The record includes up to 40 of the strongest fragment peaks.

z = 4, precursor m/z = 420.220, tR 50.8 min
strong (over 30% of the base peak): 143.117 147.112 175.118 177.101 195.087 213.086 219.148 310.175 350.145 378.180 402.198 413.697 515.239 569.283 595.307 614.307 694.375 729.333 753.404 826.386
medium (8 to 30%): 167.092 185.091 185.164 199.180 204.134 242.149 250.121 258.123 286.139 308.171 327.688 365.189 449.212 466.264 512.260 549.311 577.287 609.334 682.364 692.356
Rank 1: GFGHIGIAVPDVHGACK
Conf.: 99%
Mods: none | Matched intensity: 59% | Bonds covered: 11 of 16 | Protein match: Lactoylglutathione lyase (GLO1, A0A6J2DSS6) | Organism: Zalophus californianus | Measured neutral mass: 1676.851 Da | Order taken from the database: G1-I5, G14-A15
Fragment annotation: 413.697 = y_8++, 177.101 = a_2, 729.333 = y_7, 826.386 = y_8, 213.086 = int(PD), 378.180 = y_4, 515.239 = y_5, 195.087 = int(GH), 147.112 = y_1, 614.307 = y_6, 753.404 = b_8, 569.283 = b_6, 250.121 = y_2, 185.091 = int(PD-CO), 466.264 = b_10-H2O++, 682.364 = b_7, 365.189 = int(GHIG), 308.171 = int(GHI), 242.149 = int(GIA), 258.123 = y_5++, 167.092 = int(GH-CO), 512.260 = b_5, 449.212 = int(PDVH)

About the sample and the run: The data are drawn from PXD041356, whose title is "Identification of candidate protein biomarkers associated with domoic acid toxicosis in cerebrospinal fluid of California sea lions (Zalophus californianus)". The material is from Zalophus californianus. Proteomics of cerebrospinal fluid from stranded California sea lions to find candidate biomarkers of domoic acid toxicosis. Animals were grouped as acute toxicosis (n=8), chronic toxicosis (n=19) or no toxicosis (n=13), with 40 post-mortem CSF samples analysed label-free. Experimental condition: material: cerebrospinal fluid; setting: stranded animals in rehabilitation, collected post-mortem. Digest: trypsin. MS/MS acquired on Orbitrap Fusion Lumos.